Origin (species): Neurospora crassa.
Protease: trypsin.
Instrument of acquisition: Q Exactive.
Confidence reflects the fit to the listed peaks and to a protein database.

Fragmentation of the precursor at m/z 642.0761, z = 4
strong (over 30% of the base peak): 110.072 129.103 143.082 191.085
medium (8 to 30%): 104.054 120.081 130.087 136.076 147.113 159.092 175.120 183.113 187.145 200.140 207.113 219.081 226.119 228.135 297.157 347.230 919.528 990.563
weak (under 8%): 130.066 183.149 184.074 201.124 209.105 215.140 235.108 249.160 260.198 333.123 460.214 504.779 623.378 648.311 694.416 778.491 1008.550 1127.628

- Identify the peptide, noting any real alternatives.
  SMNLTEDKYGWLHAPQAYISLK
Confidence: 99%
Could also be: n/a

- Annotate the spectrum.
  m/z 104.054: Imm-M
m/z 110.072: Imm-H
m/z 129.103: y1-H2O
m/z 130.087: y1-NH3
m/z 136.076: Imm-Y
m/z 147.113: y1
m/z 159.092: Imm-W
m/z 183.113: int. IS-H2O
m/z 187.145: int. LT-CO
m/z 191.085: a2
m/z 200.140: int. NL-CO
m/z 201.124: int. IS
m/z 207.113: int. AY-CO
m/z 209.105: int. HA
m/z 215.140: int. LT
m/z 219.081: b2
m/z 226.119: int. PQ
m/z 228.135: int. NL
m/z 235.108: int. AY
m/z 260.198: y2
m/z 297.157: int. APQ
m/z 333.123: b3
m/z 347.230: y3
m/z 460.214: b8^2
m/z 623.378: y5
m/z 648.311: b17^3
m/z 694.416: y6
m/z 919.528: y8
m/z 990.563: y9
m/z 1127.628: y10

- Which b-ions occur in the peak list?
  b2, b3, b8 and b17.